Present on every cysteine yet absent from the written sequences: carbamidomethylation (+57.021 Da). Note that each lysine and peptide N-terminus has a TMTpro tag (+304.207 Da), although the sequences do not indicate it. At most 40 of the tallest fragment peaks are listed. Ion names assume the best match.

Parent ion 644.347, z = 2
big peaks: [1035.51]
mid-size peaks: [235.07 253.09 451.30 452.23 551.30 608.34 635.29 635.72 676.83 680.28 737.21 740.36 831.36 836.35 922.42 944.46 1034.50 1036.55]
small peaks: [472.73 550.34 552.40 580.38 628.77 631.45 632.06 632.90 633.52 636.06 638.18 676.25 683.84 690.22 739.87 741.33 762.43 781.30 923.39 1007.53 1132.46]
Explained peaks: 253.09 -> y2, 680.28 -> y6, 737.21 -> y7, 836.35 -> y8, 452.23 -> b1, 551.30 -> b2, 608.34 -> b3, 762.43 -> b5, 922.42 -> b6, 1035.51 -> b7, 1132.46 -> b8, 235.07 -> y2-H2O, 580.38 -> a3, 1007.53 -> a7, 635.29 -> parent-H2O^2, 552.40 -> b2 iso1, 923.39 -> b6 iso1, 1036.55 -> b7 iso1
First choice: FVGPGCLPH, probability 99%
Cleavages seen: 7 of 8
Peptide ends: one end was not made by the enzyme
Stretches of unproven order: P4-G5

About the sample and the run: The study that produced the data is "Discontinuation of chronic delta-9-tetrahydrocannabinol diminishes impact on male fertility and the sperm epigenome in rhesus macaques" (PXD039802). The specimen is from Macaca mulatta. Experimental condition: run type: fraction series; material: seminal fluid; mixed conditions: pre-THC, moderate THC, heavy THC and post-discontinuation samples plus pooled reference. Proteins were proteolysed with trypsin. Measurements were performed with Orbitrap Fusion as the instrument. Fragment tolerance: 0.5 m/z.